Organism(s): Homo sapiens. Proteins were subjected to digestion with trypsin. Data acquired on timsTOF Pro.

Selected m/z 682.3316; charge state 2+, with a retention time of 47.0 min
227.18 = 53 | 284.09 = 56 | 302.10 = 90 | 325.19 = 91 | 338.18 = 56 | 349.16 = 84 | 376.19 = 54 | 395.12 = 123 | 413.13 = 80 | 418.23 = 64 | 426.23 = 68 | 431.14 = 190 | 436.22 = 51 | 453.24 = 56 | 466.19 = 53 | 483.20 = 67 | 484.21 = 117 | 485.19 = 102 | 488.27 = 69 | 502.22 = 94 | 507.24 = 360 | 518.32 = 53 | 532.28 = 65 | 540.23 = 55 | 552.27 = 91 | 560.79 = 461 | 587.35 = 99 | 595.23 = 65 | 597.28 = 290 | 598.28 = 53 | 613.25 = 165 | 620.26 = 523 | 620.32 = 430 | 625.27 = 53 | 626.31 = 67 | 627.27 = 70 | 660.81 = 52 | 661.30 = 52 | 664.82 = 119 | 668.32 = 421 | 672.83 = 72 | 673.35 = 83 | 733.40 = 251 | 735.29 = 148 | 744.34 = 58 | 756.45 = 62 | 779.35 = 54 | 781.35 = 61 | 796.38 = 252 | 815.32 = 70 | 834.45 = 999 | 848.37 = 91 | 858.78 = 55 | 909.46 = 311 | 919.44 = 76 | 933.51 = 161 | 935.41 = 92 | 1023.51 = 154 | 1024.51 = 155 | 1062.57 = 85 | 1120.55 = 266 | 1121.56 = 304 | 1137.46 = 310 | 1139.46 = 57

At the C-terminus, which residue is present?
Arginine (R)

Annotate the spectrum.
507.24 [y4+] | 620.32 [y5+ +I] | 733.40 [y6+ +L] | 834.45 [y7+ +T] | 933.51 [y8+ +V] | 1062.57 [y9+ +E] | 302.10 [b3+ +EGD] | 431.14 [b4+ +E] | 744.34 [b7+ +VTL] | 284.09 [b3-H2O+] | 413.13 [b4-H2O+] | 613.25 [b6-H2O+]

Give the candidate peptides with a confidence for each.
EGDEVTLIC(pam)SAR
Confidence: high, 99%

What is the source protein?
Basal cell adhesion molecule (BCAM, P50895), residues 465 to 476.